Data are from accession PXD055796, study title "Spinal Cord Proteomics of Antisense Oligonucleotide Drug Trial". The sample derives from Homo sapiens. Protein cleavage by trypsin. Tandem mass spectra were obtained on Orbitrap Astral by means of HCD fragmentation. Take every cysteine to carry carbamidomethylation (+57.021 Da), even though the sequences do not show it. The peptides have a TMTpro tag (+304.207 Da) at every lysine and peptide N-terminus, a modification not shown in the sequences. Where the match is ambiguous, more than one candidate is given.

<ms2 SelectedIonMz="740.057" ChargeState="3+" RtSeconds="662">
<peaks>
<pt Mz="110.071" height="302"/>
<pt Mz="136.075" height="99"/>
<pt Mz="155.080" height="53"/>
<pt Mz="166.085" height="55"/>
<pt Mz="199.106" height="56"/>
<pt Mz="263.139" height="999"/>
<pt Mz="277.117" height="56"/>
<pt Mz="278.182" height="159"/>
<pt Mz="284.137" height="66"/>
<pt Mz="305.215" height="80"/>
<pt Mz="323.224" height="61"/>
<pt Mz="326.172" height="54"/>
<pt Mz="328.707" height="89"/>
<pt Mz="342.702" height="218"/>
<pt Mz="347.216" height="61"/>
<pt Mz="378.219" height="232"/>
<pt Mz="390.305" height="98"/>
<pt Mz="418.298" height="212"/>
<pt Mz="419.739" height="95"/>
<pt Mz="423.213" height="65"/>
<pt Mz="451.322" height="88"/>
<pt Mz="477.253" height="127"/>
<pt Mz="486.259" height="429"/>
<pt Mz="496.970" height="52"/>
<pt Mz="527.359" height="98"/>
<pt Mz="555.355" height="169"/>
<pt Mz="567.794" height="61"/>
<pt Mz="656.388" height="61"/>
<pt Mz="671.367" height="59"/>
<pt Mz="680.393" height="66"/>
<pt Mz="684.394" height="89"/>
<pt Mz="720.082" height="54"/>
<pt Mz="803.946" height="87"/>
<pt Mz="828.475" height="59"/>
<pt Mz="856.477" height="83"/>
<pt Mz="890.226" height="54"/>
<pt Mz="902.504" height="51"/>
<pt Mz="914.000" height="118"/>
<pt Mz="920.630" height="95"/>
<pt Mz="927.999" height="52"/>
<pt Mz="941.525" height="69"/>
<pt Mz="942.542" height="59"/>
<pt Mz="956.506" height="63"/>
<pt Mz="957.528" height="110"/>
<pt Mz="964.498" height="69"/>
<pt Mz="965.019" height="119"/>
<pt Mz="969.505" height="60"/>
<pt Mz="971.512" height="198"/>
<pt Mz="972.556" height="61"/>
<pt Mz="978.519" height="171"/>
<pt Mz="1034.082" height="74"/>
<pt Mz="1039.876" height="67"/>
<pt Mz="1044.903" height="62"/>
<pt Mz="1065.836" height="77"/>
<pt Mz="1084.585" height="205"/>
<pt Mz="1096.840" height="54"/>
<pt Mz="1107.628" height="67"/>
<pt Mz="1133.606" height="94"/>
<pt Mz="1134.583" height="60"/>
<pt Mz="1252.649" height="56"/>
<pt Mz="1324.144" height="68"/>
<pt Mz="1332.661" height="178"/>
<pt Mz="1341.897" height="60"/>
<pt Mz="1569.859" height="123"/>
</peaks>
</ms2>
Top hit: LHEATDYPWRPALTPF [99%]
Mods: only the fixed ones; Elemental formula: C99[13C]7H153N23[15N]2O27; Monoisotopic mass: 2217.1543 Da; Explained intensity: 61%; Backbone bonds with an ion: 10 of 15; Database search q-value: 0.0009; Source protein: Laminin subunit gamma-1 (LAMC1, P11047); Position in protein: 627-642; Cleavage: one end was not made by the enzyme; Residues whose order the peaks leave open: P8-L13
Identified fragments: 263.139 y2 | 486.259 b6²⁺ | 110.071 immonium H | 378.219 b4²⁺ | 342.702 b3²⁺ | 418.298 b1 | 1084.585 y9 | 971.512 b6 | 978.519 b14²⁺ | 555.355 b2 | 278.182 b2²⁺ | 477.253 b6-H2O²⁺ | 136.075 immonium Y | 390.305 a1 | 527.359 a2 | 419.739 b5-H2O²⁺ | 684.394 b3 | 856.477 b5 | 305.215 whole tag | 284.137 int(PW) | 567.794 b7²⁺ | 1134.583 b7 | 969.505 b14-H2O²⁺ | 199.106 int(TP) | 166.085 y1 | 927.999 b13²⁺